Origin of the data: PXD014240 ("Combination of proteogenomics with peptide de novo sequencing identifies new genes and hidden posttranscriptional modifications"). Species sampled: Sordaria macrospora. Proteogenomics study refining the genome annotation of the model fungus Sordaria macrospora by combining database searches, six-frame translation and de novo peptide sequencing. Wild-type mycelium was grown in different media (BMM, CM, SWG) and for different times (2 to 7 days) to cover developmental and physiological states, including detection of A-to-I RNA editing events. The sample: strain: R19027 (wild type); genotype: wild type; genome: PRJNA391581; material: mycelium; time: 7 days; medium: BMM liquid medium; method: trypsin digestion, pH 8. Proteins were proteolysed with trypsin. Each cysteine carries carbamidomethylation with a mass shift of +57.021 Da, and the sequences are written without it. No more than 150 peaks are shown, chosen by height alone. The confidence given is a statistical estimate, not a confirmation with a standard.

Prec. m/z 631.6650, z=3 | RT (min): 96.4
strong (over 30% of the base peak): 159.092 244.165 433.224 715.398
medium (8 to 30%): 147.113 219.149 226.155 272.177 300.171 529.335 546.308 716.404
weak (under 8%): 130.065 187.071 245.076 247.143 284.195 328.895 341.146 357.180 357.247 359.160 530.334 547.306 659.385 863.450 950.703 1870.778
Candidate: FVWLLGADEFGEATIPK
Conf.: 0.99
Modified residues: none
Elemental formula: C91H133N19O25
Calculated monoisotopic mass: 1891.9720 Da
Precursor mass error: +0.6 ppm
Share of listed intensity explained: 90%
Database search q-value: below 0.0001
Observed mass: 1891.973 Da
Peak labels: y2 (244.165), y7 (715.398), W immonium (159.092), b3 (433.224), b4 (546.308), a2 (219.149), y7 iso1 (716.404), int. WL-CO (272.177), y1 (147.113), int. WL (300.171), y2-H2O (226.155), y5 (529.335), b2 (247.143), b5 (659.385), int. AD (187.071), y3 (357.247), int. DE (245.076), int. LLG (284.195), y5 iso1 (530.334), b4 iso1 (547.306)